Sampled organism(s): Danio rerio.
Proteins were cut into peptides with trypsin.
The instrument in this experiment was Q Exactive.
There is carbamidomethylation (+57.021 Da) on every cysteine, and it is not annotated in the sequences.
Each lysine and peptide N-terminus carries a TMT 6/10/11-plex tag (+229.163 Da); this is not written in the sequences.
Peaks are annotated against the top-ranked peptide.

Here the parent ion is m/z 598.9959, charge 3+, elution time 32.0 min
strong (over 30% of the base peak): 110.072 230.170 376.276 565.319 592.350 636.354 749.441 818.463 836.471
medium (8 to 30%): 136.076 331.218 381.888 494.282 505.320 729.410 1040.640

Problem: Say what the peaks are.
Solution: 110.072 (imm H); 136.076 (imm Y); 230.170 (tag ion); 331.218 (b1); 376.276 (y1); 494.282 (b2); 505.320 (y2); 565.319 (b3); 592.350 (y3); 636.354 (b4); 729.410 (y4); 749.441 (b5); 818.463 (b6-H2O); 836.471 (b6)

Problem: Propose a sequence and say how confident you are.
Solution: {"TYAALSVMHSEK": 0.99}

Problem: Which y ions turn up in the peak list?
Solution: y1, y2, y3 and y4.